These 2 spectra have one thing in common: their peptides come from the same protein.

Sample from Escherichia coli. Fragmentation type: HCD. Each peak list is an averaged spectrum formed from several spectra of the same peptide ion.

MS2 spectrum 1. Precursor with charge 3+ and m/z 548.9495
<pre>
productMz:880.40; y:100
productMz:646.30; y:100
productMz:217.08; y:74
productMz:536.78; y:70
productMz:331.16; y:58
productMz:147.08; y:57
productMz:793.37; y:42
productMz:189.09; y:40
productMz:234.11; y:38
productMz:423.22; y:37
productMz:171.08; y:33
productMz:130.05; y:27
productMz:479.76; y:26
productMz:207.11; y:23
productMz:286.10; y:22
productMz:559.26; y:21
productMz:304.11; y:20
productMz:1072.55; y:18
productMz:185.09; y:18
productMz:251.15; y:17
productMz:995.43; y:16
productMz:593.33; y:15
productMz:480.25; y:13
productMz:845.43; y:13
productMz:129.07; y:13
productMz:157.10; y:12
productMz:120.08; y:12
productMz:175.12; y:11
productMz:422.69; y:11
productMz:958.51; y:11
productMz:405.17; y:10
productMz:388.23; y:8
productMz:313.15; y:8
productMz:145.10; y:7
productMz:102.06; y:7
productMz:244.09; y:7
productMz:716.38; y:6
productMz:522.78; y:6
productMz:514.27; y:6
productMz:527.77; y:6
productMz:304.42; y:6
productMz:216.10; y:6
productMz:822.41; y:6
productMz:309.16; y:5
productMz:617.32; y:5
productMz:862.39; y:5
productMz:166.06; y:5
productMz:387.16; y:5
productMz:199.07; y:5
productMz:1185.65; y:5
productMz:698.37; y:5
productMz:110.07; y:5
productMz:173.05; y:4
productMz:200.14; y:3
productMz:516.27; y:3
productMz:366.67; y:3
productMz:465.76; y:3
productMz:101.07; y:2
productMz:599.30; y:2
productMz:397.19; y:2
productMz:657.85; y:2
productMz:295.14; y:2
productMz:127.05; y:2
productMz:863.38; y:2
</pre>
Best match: LHGAHTVELNLEPSQ, 0.99
Interpreted peaks:
<pre>
productMz:880.40; y:100; label:?
productMz:646.30; y:100; label:?
productMz:217.08; y:74; label:y2-NH3
productMz:536.78; y:70; label:b10++
productMz:331.16; y:58; label:y3
productMz:147.08; y:57; label:y1
productMz:793.37; y:42; label:?
productMz:189.09; y:40; label:?
productMz:234.11; y:38; label:y2
productMz:423.22; y:37; label:b8++
productMz:171.08; y:33; label:?
productMz:130.05; y:27; label:y1-NH3
productMz:479.76; y:26; label:b9++
productMz:207.11; y:23; label:?
productMz:286.10; y:22; label:?
productMz:559.26; y:21; label:?
productMz:304.11; y:20; label:?
productMz:1072.55; y:18; label:b10
productMz:185.09; y:18; label:int. PS
productMz:251.15; y:17; label:b2
productMz:995.43; y:16; label:?
productMz:593.33; y:15; label:b11++
productMz:480.25; y:13; label:?
productMz:845.43; y:13; label:b8
productMz:129.07; y:13; label:y1-H2O
productMz:157.10; y:12; label:int. PS-CO
productMz:120.08; y:12; label:?
productMz:175.12; y:11; label:?
productMz:422.69; y:11; label:?
productMz:958.51; y:11; label:b9
productMz:405.17; y:10; label:?
productMz:388.23; y:8; label:?
productMz:313.15; y:8; label:y3-H2O
productMz:145.10; y:7; label:?
productMz:102.06; y:7; label:immonium E
productMz:244.09; y:7; label:?
productMz:716.38; y:6; label:b7
productMz:522.78; y:6; label:?
productMz:514.27; y:6; label:?
productMz:527.77; y:6; label:b10-H2O++
productMz:304.42; y:6; label:?
productMz:216.10; y:6; label:y2-H2O
productMz:822.41; y:6; label:?
productMz:309.16; y:5; label:b6++
productMz:617.32; y:5; label:b6
productMz:862.39; y:5; label:?
productMz:166.06; y:5; label:?
productMz:387.16; y:5; label:?
productMz:199.07; y:5; label:?
productMz:1185.65; y:5; label:b11
productMz:698.37; y:5; label:b7-H2O
productMz:110.07; y:5; label:immonium H
productMz:173.05; y:4; label:?
productMz:200.14; y:3; label:?
productMz:516.27; y:3; label:b5
productMz:366.67; y:3; label:?
productMz:465.76; y:3; label:?
productMz:101.07; y:2; label:immonium Q
productMz:599.30; y:2; label:b6-H2O
productMz:397.19; y:2; label:?
productMz:657.85; y:2; label:b12++
productMz:295.14; y:2; label:?
productMz:127.05; y:2; label:?
productMz:863.38; y:2; label:?
</pre>

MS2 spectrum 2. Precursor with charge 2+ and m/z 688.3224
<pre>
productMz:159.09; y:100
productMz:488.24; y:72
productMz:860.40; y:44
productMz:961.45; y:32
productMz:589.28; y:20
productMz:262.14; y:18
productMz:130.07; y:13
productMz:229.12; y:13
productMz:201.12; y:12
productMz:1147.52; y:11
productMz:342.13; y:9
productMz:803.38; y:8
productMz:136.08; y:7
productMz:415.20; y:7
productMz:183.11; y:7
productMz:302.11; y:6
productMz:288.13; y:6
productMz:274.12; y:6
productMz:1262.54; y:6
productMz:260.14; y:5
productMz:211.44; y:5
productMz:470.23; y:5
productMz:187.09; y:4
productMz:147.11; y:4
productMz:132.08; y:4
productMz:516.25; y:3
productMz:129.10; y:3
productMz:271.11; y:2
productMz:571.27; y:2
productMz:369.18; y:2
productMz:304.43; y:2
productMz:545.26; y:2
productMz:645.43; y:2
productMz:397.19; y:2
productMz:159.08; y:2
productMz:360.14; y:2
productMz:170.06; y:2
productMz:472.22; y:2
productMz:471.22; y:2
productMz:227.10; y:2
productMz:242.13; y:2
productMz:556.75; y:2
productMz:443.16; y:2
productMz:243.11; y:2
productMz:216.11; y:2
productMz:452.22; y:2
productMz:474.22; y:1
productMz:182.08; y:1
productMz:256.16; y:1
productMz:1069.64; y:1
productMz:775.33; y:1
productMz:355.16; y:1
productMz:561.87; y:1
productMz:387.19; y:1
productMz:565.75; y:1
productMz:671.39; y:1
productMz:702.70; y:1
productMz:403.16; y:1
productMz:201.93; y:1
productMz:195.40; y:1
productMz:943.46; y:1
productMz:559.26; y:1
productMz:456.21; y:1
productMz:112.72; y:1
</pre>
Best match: LDWTGDVTPEDK, 0.99
Interpreted peaks:
<pre>
productMz:159.09; y:100; label:immonium W
productMz:488.24; y:72; label:y4
productMz:860.40; y:44; label:y8
productMz:961.45; y:32; label:y9
productMz:589.28; y:20; label:y5
productMz:262.14; y:18; label:y2
productMz:130.07; y:13; label:?
productMz:229.12; y:13; label:b2
productMz:201.12; y:12; label:a2
productMz:1147.52; y:11; label:y10
productMz:342.13; y:9; label:int. PED
productMz:803.38; y:8; label:y7
productMz:136.08; y:7; label:?
productMz:415.20; y:7; label:b3
productMz:183.11; y:7; label:?
productMz:302.11; y:6; label:int. DW
productMz:288.13; y:6; label:int. WT
productMz:274.12; y:6; label:int. DW-CO
productMz:1262.54; y:6; label:y11
productMz:260.14; y:5; label:int. WT-CO
productMz:211.44; y:5; label:?
productMz:470.23; y:5; label:y4-H2O
productMz:187.09; y:4; label:?
productMz:147.11; y:4; label:y1
productMz:132.08; y:4; label:?
productMz:516.25; y:3; label:?
productMz:129.10; y:3; label:y1-H2O
productMz:271.11; y:2; label:?
productMz:571.27; y:2; label:y5-H2O
productMz:369.18; y:2; label:?
productMz:304.43; y:2; label:?
productMz:545.26; y:2; label:?
productMz:645.43; y:2; label:?
productMz:397.19; y:2; label:b3-H2O
productMz:159.08; y:2; label:int. TG
productMz:360.14; y:2; label:?
productMz:170.06; y:2; label:?
productMz:472.22; y:2; label:y9-H2O++
productMz:471.22; y:2; label:y4-H2O isotope
productMz:227.10; y:2; label:int. PE
productMz:242.13; y:2; label:?
productMz:556.75; y:2; label:?
productMz:443.16; y:2; label:?
productMz:243.11; y:2; label:?
productMz:216.11; y:2; label:?
productMz:452.22; y:2; label:?
productMz:474.22; y:1; label:?
productMz:182.08; y:1; label:?
productMz:256.16; y:1; label:?
productMz:1069.64; y:1; label:?
productMz:775.33; y:1; label:?
productMz:355.16; y:1; label:?
productMz:561.87; y:1; label:?
productMz:387.19; y:1; label:?
productMz:565.75; y:1; label:y10-NH3++
productMz:671.39; y:1; label:?
productMz:702.70; y:1; label:?
productMz:403.16; y:1; label:int. DWT
productMz:201.93; y:1; label:?
productMz:195.40; y:1; label:?
productMz:943.46; y:1; label:?
productMz:559.26; y:1; label:?
productMz:456.21; y:1; label:?
productMz:112.72; y:1; label:?
</pre>

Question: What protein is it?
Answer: NAD-dependent protein deacylase (cobB, P75960).

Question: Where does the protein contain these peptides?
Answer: LDWTGDVTPEDK (162-173), LHGAHTVELNLEPSQ (231-245).

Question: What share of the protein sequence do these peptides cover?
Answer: The peptides cover 27 of the 279 residues, i.e. 10%.